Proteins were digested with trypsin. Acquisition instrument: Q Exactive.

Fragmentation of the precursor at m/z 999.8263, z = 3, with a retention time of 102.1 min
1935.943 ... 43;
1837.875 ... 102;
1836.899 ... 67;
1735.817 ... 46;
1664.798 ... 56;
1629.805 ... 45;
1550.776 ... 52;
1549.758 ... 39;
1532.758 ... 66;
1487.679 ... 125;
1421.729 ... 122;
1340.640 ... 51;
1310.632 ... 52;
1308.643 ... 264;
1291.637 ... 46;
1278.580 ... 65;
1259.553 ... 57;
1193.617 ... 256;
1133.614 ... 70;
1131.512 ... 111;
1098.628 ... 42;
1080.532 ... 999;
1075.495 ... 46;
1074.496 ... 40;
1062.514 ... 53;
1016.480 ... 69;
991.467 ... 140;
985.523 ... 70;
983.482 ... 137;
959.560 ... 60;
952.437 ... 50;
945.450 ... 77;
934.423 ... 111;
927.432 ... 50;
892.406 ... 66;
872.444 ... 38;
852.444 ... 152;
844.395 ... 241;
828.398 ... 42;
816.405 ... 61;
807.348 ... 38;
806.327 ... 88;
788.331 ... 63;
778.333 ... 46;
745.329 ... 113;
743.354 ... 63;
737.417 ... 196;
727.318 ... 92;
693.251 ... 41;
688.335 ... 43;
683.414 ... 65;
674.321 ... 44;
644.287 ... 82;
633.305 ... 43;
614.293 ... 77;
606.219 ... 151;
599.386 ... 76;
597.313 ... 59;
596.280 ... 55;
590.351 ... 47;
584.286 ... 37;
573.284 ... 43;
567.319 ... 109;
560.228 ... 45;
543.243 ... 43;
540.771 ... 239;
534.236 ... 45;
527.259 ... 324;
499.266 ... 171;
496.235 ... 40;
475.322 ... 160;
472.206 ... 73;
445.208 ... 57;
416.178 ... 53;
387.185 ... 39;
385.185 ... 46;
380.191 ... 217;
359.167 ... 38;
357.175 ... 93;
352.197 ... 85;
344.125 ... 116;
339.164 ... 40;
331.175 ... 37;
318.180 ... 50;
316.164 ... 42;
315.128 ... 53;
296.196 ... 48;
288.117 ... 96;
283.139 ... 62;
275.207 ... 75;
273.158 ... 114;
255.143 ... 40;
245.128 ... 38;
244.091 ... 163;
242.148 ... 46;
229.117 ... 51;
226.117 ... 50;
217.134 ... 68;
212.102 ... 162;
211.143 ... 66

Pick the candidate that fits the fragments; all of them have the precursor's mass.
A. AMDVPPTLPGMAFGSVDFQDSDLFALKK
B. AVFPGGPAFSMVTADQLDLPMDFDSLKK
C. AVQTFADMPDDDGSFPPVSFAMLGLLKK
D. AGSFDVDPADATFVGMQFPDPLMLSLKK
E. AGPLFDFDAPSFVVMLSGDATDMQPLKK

Answer: B

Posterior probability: 99%
Peak annotations:
* 212.10 = int PGG
* 226.12 = int GPA
* 275.21 = y2
* 283.14 = int GGPA
* 288.12 = int TAD
* 315.13 = int ADQ
* 316.16 = int PAF
* 318.18 = b3
* 344.13 = int PMD
* 357.18 = int DQL
* 359.17 = int FPGG
* 380.19 = int PGGPA
* 387.19 = int VTAD
* 416.18 = int TADQ
* 475.32 = y4
* 527.26 = int PGGPAF
* 534.24 = int PAFSM
* 540.77 = y9++
* 590.35 = y5
* 597.31 = y10++
* 606.22 = int PMDFD
* 633.31 = int PAFSMV
* 693.25 = int PMDFDS
* 737.42 = y6
* 852.44 = y7
* 983.48 = y8
* 1062.51 = b11
* 1080.53 = y9
* 1193.62 = y10
* 1308.64 = y11
* 1340.64 = y25++
* 1421.73 = y12
* 1532.76 = y13-NH3
* 1664.80 = y14
* 1836.90 = y16